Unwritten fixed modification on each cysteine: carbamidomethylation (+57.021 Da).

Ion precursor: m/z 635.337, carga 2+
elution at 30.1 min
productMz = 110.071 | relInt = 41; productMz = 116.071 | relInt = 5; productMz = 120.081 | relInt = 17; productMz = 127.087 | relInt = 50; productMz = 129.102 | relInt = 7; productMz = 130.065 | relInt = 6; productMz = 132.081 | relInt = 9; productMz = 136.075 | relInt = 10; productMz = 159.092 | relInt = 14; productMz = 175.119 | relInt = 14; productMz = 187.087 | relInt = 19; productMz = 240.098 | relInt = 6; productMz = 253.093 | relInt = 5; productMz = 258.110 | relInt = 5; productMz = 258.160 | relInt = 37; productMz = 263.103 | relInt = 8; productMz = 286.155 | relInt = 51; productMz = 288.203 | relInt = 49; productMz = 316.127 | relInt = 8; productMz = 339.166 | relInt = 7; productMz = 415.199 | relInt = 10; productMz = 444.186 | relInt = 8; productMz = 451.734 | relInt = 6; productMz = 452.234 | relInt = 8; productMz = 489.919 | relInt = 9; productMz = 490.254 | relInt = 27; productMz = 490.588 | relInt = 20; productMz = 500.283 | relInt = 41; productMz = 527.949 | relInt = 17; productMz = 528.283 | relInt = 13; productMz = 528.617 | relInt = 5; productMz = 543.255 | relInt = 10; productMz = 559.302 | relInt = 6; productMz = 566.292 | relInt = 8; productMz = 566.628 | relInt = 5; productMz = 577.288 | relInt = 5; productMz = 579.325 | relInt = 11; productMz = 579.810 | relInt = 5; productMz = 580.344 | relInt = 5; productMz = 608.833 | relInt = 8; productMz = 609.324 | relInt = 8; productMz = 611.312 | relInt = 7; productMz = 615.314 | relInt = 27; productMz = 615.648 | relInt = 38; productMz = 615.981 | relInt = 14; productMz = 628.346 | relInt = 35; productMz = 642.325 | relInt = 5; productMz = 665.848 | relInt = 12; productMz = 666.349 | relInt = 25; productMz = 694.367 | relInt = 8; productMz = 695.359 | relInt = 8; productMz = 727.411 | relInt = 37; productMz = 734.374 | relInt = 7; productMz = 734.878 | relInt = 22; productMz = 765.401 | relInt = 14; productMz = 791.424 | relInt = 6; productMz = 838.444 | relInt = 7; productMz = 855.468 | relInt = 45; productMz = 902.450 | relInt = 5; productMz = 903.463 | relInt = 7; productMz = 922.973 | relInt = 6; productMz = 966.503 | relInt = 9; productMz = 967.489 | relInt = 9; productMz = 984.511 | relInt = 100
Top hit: VWEQVQPDLR
Match confidence: near certain
Lower-ranked matches: none in contention
Modifications: none
Theoretical neutral mass: 1268.6513 Da
Explained intensity: 49%
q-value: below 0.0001
Neutral mass: 1268.659 Da
Peak annotations:
984.511: y8
286.155: b2
288.203: y2
855.468: y7
500.283: y4
258.160: a2
727.411: y6
628.346: y5
159.092: Imm-W
175.119: y1
415.199: b3
543.255: b4
966.503: y8-H2O
967.489: y8-NH3
316.127: int(WE)
444.186: int(WEQ)
838.444: y7-NH3
611.312: y5-NH3
240.098: int(EQ-H2O)
642.325: b5
577.288: y9-NH3++
258.110: int(EQ)

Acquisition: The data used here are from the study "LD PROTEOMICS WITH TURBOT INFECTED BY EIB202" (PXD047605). The biological source of the sample is Scophthalmus maximus. Turbot were injected intraperitoneally with PBS, live Edwardsiella piscicida EIB202, or inactivated EIB202 to test how immune stimulation changes the liver lipid droplet proteome. Liver lipid droplets were isolated 48 hours after injection and analysed by label-free quantitative proteomics. Proteins were cut into peptides with trypsin. Acquisition details: instrument Q Exactive HF, fragmentation HCD.